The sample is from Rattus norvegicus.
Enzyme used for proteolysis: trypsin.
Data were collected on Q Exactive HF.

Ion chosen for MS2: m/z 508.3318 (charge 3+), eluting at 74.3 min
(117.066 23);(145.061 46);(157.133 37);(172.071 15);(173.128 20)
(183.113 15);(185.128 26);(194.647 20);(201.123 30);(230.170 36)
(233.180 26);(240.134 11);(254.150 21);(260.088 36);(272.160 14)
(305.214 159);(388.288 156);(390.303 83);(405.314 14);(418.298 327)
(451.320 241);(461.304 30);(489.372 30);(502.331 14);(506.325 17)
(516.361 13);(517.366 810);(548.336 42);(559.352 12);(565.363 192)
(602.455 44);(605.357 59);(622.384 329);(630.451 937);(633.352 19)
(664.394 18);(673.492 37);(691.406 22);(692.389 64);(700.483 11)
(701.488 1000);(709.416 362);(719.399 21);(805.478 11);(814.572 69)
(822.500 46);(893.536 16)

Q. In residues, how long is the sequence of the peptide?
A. The peptide is 9 residues long.

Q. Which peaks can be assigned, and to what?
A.
ion	m/z
y1	451.320
y2	565.363
y3	622.384
y4	709.416
y5	822.500
y6	893.536
b1	418.298
b2	517.366
b3	630.451
b4	701.488
b5	814.572
y2-NH3	548.336
y3-NH3	605.357
y4-H2O	691.406
y4-NH3	692.389
y5-NH3	805.478
a1	390.303
a2	489.372
a3	602.455
a4	673.492
prec-H2O+++	502.331
SG-CO internal	117.066
SG internal	145.061
IA-CO internal	157.133
GN internal	172.071
LS-CO internal	173.128
LS-H2O internal	183.113
IA internal	185.128
LS internal	201.123
ALS-H2O internal	254.150
ALS internal	272.160
intact tag	305.214

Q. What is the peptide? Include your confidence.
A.
1) [+304.2071]-IVIALSGNK[+304.2071] (0.99)